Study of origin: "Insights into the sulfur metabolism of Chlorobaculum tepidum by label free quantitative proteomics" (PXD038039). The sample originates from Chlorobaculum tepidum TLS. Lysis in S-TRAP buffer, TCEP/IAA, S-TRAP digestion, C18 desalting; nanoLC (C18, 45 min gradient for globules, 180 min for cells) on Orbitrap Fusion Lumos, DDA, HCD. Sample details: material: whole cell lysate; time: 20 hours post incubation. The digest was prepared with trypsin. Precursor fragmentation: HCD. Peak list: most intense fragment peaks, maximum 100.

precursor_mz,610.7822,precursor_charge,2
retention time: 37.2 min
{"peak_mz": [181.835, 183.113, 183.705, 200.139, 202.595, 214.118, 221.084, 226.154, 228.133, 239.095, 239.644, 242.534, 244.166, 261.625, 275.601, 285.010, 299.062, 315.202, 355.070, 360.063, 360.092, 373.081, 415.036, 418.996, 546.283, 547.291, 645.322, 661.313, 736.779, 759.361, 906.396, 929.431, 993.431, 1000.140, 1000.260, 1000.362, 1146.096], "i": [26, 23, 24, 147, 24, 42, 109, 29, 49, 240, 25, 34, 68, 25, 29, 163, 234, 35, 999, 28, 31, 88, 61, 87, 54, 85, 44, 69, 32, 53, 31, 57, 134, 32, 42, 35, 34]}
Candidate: NLSM[+15.9949]NGSADAPK - high, 99%
PTMs: oxidation on M4
Elemental formula: C48H81N15O20S
Calculated monoisotopic mass: 1219.5503 Da
Error: -0.4 ppm
Matched intensity: 20%
Cleavages seen: 6 of 11
Taxon: Chlorobaculum tepidum
Measured neutral mass: 1219.550 Da
Order not shown by the fragments: N1-L2, G6-D9, P11-K12
Ions assigned: 200.139: a2; 993.431: y10; 244.166: y2; 929.431: y10-CH4SO; 759.361: y8; 228.133: b2; 645.322: y7; 315.202: y3; 906.396: y9; 226.154: y2-H2O